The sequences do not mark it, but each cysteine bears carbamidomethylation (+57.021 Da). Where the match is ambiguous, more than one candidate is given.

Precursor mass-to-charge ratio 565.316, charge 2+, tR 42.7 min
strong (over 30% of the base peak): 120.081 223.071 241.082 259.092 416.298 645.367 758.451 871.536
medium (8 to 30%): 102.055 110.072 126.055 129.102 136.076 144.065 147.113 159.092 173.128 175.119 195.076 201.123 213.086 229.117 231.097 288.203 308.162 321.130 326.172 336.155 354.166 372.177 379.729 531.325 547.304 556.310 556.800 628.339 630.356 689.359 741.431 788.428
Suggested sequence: (ac)-ESILNDIRK
Reliability: secure, 99%
Modified residues: acetylation on the N-terminus; Formula: C48H84N14O17; Calculated monoisotopic mass: 1128.6139 Da; Explained intensity: 69%; Protein: Mitogen-activated protein kinase kinase kinase 5 (MAP3K5, Q99683); Position in protein: 274-282
Ion assignments: 102.055 imm. E; 129.102 y1-H2O; 144.065 a1; 147.113 y1; 173.128 int SI-CO; 201.123 int SI; 229.117 int DI; 231.097 a2; 241.082 b2-H2O; 259.092 b2; 354.166 b3-H2O; 372.177 b3; 379.729 y6^2; 416.298 y3; 531.325 y4; 556.310 parent-H2O^2; 556.800 parent-NH3^2; 628.339 y5-NH3; 645.367 y5; 741.431 y6-NH3; 758.451 y6; 871.536 y7

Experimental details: Taxon: Homo sapiens. Experimental condition: tag: FLAG. Digested with trypsin. Ions fragmented via HCD.